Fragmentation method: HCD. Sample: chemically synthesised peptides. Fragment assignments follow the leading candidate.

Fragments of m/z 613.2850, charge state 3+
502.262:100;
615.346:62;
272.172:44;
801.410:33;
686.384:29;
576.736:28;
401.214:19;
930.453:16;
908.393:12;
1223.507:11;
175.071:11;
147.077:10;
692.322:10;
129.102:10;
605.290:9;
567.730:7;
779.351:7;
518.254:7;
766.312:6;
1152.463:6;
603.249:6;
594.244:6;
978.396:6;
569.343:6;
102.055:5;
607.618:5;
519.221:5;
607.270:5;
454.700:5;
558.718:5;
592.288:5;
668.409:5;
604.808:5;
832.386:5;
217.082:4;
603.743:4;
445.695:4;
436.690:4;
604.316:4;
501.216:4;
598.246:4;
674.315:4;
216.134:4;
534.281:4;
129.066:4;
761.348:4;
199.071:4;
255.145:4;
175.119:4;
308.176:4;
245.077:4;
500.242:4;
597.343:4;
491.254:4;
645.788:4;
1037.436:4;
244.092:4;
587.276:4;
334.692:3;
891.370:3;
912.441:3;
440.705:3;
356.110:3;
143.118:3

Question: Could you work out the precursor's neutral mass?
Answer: A neutral mass of 1836.833 Da follows from (m/z − 1.00728) × 3.

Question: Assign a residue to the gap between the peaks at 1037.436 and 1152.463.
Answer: Taking the difference yields 115.027, in agreement with aspartate (D), residue mass 115.027.

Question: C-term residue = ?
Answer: Arginine (R).

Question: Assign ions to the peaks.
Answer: 175.12 [y1 +R]; 272.17 [y2 +P]; 401.21 [y3 +E]; 502.26 [y4 +T]; 615.35 [y5 +L]; 308.18 [y5^2]; 686.38 [y6 +A]; 801.41 [y7 +D]; 930.45 [y8 +E]; 832.39 [y15^2]; 175.07 [b2 +SS]; 518.25 [b5 +SKQ]; 605.29 [b6 +S]; 692.32 [b7 +S]; 779.35 [b8 +S]; 908.39 [b9 +E]; 454.70 [b9^2]; 1037.44 [b10 +E]; 519.22 [b10^2]; 1152.46 [b11 +D]; 576.74 [b11^2]; 1223.51 [b12 +A]; 255.15 [y2-NH3]; 334.69 [y6-H2O^2]; 912.44 [y8-H2O]; 244.09 [b3-H2O]; 500.24 [b5-H2O]; 587.28 [b6-H2O]; 674.32 [b7-H2O]; 761.35 [b8-H2O]; 891.37 [b9-NH3]; 445.70 [b9-H2O^2]; 567.73 [b11-H2O^2]; 603.25 [b12-H2O^2]; 603.74 [b12-NH3^2]; 147.08 [a2]; 199.07 [internal SE-H2O]; 216.13 [internal SK]; 217.08 [internal SE]; 245.08 [internal ED]; 102.06 [imm E]

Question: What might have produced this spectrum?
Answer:
1. SSSKQSSSEEDALTEPR (prob. 0.99)